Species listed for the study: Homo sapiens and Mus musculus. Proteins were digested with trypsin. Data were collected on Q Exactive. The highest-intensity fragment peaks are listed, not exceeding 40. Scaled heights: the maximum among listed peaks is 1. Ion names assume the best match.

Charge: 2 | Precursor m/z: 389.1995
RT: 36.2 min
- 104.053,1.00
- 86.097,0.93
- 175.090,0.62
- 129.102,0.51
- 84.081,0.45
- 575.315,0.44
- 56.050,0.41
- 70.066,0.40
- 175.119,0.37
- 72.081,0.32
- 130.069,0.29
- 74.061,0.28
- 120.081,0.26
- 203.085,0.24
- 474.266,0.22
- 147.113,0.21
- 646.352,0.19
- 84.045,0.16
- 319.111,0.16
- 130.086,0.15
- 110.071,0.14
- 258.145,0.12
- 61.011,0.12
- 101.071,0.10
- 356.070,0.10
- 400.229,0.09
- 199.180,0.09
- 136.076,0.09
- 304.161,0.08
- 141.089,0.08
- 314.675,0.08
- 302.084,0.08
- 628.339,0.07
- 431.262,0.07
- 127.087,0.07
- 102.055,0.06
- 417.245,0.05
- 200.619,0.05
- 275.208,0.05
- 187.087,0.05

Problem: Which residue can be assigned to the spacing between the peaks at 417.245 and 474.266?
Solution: The gap equals 57.021 and corresponds to glycine (G), which has a residue mass of 57.021.

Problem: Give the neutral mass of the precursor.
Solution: In daltons, 776.384, from (m/z − 1.00728) × 2.

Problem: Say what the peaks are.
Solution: y1 175.119, y2 304.161, y3 417.245, y4 474.266, y5 575.315, y6 646.352, b2 203.085, y6-H2O 628.339, y6-H2O++ 314.675, a2 175.090, T immonium 74.061, E-H2O immonium 84.045, L/I immonium 86.097, E immonium 102.055, M immonium 104.053

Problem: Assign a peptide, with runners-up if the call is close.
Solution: MATGLER, probability 0.99

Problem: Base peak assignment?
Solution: m/z: 104.053 | Ion: M immonium | Description: the immonium ion of methionine